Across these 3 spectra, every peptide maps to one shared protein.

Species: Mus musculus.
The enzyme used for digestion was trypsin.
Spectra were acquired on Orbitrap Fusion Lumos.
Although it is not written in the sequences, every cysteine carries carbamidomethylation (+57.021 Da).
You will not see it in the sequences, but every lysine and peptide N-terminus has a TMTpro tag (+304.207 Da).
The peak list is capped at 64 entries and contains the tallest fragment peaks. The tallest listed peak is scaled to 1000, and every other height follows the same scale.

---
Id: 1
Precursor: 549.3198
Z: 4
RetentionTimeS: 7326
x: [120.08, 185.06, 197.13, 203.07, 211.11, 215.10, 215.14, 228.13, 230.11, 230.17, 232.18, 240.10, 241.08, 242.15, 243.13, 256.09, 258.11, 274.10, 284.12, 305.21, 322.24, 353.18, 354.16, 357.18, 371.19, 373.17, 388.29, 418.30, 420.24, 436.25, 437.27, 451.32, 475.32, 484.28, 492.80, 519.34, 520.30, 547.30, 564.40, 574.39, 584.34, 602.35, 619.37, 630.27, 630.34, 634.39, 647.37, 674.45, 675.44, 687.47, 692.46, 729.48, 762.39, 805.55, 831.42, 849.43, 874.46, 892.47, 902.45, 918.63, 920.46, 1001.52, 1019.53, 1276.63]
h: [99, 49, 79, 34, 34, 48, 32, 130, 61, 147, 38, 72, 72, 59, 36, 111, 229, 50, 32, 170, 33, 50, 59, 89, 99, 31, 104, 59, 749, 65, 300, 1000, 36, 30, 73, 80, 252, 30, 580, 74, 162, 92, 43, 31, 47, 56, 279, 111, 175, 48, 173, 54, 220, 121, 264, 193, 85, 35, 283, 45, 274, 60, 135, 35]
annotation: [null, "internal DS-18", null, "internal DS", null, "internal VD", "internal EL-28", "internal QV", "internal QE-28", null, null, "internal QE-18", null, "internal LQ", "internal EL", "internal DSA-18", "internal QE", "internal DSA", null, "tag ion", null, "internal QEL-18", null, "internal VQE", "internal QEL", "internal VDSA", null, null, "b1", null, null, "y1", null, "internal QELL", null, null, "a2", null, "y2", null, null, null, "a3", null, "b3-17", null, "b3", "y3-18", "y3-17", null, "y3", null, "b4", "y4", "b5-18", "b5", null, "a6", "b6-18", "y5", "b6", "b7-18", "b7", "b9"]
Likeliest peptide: DQVDSAVQELLQLK
Certainty: 99%

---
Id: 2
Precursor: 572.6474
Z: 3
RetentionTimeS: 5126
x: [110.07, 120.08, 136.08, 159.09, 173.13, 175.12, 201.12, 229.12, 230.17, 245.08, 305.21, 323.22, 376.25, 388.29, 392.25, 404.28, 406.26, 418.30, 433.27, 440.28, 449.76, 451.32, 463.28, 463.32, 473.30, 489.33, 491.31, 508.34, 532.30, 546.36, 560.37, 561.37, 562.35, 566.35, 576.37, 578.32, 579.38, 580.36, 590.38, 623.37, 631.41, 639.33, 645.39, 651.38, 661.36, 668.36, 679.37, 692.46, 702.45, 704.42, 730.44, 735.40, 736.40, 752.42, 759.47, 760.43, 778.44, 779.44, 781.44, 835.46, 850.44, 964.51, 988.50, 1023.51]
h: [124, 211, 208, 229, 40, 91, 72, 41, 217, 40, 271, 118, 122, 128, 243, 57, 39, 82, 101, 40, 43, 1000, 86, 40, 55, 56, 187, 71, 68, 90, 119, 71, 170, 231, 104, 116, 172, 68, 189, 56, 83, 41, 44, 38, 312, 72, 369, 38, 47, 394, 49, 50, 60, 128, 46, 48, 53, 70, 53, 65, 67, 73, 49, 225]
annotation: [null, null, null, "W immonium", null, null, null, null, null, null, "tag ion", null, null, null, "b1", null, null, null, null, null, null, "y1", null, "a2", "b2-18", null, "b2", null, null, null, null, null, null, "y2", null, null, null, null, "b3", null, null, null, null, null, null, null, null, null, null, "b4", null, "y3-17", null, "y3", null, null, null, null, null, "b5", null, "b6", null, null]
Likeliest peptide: SVVNMEWDK
Certainty: 99%

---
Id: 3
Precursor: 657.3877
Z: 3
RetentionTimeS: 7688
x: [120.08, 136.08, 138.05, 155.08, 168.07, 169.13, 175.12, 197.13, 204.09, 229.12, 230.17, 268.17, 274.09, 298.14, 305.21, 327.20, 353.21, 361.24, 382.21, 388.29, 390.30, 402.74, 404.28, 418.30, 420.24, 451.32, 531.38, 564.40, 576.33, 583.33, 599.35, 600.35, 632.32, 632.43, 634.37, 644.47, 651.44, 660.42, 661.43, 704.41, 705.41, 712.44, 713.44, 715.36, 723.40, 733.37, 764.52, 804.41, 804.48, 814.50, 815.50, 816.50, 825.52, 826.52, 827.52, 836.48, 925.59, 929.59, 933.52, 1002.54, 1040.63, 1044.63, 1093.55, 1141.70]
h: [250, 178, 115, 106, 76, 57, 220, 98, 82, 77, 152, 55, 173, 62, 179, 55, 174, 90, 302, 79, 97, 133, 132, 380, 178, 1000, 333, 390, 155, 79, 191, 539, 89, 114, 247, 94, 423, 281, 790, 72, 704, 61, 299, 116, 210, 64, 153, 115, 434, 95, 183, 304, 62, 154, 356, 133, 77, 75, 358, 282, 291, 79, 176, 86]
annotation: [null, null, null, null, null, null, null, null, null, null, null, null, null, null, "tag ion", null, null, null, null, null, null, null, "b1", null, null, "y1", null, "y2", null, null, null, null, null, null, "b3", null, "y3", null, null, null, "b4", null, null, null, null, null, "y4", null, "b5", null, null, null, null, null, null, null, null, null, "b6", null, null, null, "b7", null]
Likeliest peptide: VTEAVECLLSLK
Certainty: 99%

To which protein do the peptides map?
Bifunctional glutamate/proline--tRNA ligase (Eprs1, Q8CGC7).